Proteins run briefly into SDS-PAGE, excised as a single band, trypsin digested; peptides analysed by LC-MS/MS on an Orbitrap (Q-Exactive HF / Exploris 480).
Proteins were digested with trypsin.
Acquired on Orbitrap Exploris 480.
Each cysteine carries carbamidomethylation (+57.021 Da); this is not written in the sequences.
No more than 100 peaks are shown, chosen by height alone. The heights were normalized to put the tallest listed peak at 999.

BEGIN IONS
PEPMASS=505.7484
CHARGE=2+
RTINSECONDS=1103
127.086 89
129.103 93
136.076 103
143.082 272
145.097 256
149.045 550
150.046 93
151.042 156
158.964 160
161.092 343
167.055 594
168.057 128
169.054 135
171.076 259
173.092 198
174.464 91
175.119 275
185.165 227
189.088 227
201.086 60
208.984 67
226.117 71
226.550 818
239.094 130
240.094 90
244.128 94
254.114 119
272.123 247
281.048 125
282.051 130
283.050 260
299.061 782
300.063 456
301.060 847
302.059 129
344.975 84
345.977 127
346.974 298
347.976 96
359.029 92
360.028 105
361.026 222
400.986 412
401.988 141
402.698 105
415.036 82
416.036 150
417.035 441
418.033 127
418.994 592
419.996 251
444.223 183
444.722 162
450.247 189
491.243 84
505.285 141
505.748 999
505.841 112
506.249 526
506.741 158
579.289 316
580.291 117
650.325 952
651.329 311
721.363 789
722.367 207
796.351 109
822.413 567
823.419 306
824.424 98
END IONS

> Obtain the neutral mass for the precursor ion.
The m/z less the proton mass (1.00728), all multiplied by 2, is 1009.482 Da.

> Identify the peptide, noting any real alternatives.
STTAAEQFR - 99%

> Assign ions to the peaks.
[(161.092, "a2"), (171.076, "b2-H2O"), (175.119, "y1"), (189.088, "b2"), (226.117, "internal TAA-H2O"), (244.128, "internal TAA"), (272.123, "b3-H2O"), (402.698, "y7-H2O(2+)"), (450.247, "y3"), (505.748, "prec(2+)"), (506.249, "prec(2+) isotope"), (579.289, "y4"), (580.291, "y4 isotope"), (650.325, "y5"), (651.329, "y5 isotope"), (721.363, "y6"), (722.367, "y6 isotope"), (822.413, "y7"), (823.419, "y7 isotope"), (824.424, "y7 2nd isotope")]

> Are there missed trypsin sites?
Missed cleavages: none.

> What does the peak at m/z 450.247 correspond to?
Peak at m/z 450.247, assigned y3: the last 3 residues (QFR), charge 1+.

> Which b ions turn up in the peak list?
b2.

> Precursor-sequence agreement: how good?
The calculated value is m/z 505.7487, and the resulting error is -0.6 ppm.